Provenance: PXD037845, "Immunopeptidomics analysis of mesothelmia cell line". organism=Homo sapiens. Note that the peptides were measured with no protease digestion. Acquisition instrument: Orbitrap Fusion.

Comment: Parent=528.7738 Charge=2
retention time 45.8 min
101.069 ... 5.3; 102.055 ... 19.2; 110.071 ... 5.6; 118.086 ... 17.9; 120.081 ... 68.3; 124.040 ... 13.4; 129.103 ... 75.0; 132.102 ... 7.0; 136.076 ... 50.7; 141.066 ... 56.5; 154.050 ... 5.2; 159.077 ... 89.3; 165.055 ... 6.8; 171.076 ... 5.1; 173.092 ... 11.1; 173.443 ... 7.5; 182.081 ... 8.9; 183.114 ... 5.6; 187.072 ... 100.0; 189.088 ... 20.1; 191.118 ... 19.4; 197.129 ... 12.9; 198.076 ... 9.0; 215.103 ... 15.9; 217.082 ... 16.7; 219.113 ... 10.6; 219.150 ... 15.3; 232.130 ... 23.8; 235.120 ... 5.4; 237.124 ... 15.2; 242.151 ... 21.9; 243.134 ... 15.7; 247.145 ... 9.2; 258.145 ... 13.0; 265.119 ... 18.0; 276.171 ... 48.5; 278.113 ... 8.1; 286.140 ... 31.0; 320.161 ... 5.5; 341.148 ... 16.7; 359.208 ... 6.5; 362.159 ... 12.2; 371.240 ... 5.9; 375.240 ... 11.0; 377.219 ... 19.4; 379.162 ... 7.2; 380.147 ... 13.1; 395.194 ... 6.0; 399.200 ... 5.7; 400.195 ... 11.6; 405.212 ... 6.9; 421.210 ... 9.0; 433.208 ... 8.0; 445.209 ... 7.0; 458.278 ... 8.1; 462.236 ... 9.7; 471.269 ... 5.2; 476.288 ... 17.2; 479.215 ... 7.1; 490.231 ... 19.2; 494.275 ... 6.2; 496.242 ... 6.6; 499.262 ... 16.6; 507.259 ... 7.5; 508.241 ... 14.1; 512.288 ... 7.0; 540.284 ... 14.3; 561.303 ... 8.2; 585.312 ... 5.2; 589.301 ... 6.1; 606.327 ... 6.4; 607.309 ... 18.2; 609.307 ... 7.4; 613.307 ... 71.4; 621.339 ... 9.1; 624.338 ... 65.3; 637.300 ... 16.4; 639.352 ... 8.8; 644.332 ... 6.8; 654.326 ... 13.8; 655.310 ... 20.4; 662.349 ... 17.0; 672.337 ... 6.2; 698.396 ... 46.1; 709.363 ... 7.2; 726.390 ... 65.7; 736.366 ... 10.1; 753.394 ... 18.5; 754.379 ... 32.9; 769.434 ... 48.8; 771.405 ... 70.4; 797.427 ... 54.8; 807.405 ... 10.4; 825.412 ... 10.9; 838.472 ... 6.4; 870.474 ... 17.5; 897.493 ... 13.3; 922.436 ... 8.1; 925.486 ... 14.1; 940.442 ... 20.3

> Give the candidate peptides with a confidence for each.
1. GEVFKTYNV [near certain, 99%]

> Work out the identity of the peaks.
[(118.086, "y(1)"), (232.130, "y(2)"), (395.194, "y(3)"), (496.242, "y(4)"), (624.338, "y(5)"), (771.405, "y(6)"), (870.474, "y(7)"), (187.072, "b(2)"), (286.140, "b(3)"), (433.208, "b(4)"), (561.303, "b(5)"), (662.349, "b(6)"), (825.412, "b(7)"), (215.103, "y(2)-NH3"), (479.215, "y(4)-NH3"), (606.327, "y(5)-H2O"), (607.309, "y(5)-NH3"), (753.394, "y(6)-H2O"), (754.379, "y(6)-NH3"), (807.405, "b(7)-H2O"), (922.436, "b(8)-NH3"), (159.077, "a(2)"), (258.145, "a(3)"), (405.212, "a(4)"), (359.208, "internal-FKT-H2O"), (375.240, "internal-VFK"), (377.219, "internal-FKT"), (379.162, "internal-TYN"), (476.288, "internal-VFKT"), (507.259, "internal-KTYN"), (540.284, "internal-FKTY"), (102.055, "imm E"), (120.081, "imm F"), (136.076, "imm Y")]

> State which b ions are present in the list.
b2, b3, b4, b5, b6 and b7.

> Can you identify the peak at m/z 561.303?
m/z 561.303 is b(5): the first 5 residues (GEVFK), charge 1+.

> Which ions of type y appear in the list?
y1, y2, y3, y4, y5, y6 and y7.